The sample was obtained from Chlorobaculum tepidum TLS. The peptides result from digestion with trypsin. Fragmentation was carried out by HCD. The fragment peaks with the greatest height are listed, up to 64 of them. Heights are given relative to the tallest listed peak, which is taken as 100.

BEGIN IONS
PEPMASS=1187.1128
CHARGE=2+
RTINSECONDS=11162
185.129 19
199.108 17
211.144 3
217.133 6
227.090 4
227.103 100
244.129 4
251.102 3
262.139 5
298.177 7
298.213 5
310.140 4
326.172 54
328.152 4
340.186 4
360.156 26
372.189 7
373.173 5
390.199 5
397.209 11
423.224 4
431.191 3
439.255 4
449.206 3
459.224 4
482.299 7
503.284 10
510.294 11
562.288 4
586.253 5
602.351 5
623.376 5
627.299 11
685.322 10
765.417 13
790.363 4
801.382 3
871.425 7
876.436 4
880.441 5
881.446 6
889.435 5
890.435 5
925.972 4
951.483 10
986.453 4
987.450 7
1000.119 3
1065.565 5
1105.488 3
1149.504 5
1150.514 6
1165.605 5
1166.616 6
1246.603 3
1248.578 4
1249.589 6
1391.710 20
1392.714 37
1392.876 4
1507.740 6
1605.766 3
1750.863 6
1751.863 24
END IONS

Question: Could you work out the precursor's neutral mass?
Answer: With 1.00728 as the proton mass, (m/z − 1.00728) × 2 = 2372.211 Da.

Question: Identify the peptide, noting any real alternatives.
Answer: ALIPEVPFDPETLADYVIQDK
How sure: 99%

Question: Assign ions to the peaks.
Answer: 326.172 = int PEV, 360.156 = int PFD, 1391.710 = y12, 185.129 = b2, 765.417 = y6, 627.299 = int PETLAD, 685.322 = int PEVPFD, 951.483 = y8, 503.284 = y4, 372.189 = y3-H2O, 1750.863 = y15, 1166.616 = y10 isotope, 390.199 = y3, 373.173 = y3-NH3, 602.351 = y5, 298.213 = b3, 880.441 = y7, 262.139 = y2, 586.253 = int PFDPE, 623.376 = b6, 1165.605 = y10, 310.140 = int PET-H2O, 423.224 = int PEVP, 459.224 = int VPFD, 340.186 = int IPE, 244.129 = y2-H2O, 328.152 = int PET, 439.255 = int IPEV, 449.206 = int ADYV

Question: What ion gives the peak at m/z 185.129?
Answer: The peak at m/z 185.129 is the ion b2, which here means the first 2 residues (AL), charge 1+.

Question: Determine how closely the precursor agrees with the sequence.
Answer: By calculation the m/z is 1187.1148, which means an error of -1.7 ppm.

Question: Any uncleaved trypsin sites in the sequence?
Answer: No missed sites.